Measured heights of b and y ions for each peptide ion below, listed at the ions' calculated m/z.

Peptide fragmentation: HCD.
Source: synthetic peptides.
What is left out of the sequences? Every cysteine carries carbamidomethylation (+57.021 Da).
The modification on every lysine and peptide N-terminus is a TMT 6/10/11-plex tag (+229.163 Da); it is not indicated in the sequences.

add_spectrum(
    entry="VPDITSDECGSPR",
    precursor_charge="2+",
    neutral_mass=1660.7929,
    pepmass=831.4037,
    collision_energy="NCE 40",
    MZ=[175.119,272.172,329.239,359.204,416.225,426.291,541.318,576.256,654.402,705.298,755.450,820.325,842.482,907.357,957.509,1008.405,1086.552,1121.489,1236.516,1333.569],
    y=[10,20,100,6,9,1,28,21,6,43,3,4,1,5,5,7,3,19,3,23],
    ion=["y1","y2","b1","y3","y4","b2","b3","y5","b4","y6","b5","y7","b6","y8","b7","y9","b8","y10","y11","y12"]
)

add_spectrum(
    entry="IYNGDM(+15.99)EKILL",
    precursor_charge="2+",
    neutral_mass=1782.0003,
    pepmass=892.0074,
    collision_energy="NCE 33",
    MZ=[245.186,343.254,506.318,620.361,677.382,713.376,715.528,769.918,792.409,826.460,844.570,939.444,991.606,1068.487,1163.654,1277.697,1440.761],
    y=[2,100,33,24,8,49,25,80,63,79,9,3,14,6,5,8,15],
    ion=["y2","b1","b2","b3","b4","b8^2","y4","b9^2","b5","b10^2","y5","b6","y6","b7","y8","y9","y10"]
)

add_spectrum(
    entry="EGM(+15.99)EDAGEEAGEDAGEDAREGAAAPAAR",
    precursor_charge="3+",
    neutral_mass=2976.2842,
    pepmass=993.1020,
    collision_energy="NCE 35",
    MZ=[175.119,246.156,359.213,414.246,416.234,485.283,520.783,556.320,563.270,578.297,642.818,671.329,684.379,692.312,706.847,764.361,807.339,813.421,828.882,857.393,878.376,892.912,935.398,957.433,1021.954,1040.560,1050.465,1064.440,1085.983,1143.497,1193.483,1208.018,1247.011,1264.520,1282.530,1310.047,1366.575,1402.094,1412.688,1450.584,1565.611,1937.739],
    y=[17,2,11,10,4,6,100,4,2,11,1,4,12,2,94,12,12,10,2,6,5,17,3,11,2,9,7,5,46,6,5,6,2,3,5,2,2,3,5,1,5,2],
    ion=["y1","y2","b1","y4","b2","y5","y11^2","y6","b3","y12^2","y13^2","y14^2","y8","b4","y15^2","y16^2","b5","y9","y17^2","y18^2","b6","y19^2","b7","y20^2","y21^2","y11","y22^2","b8","y23^2","y24^2","b9","y25^2","b23^2","b10","b24^2","y27^2","b26^2","b27^2","y15","b12","b13","b17"]
)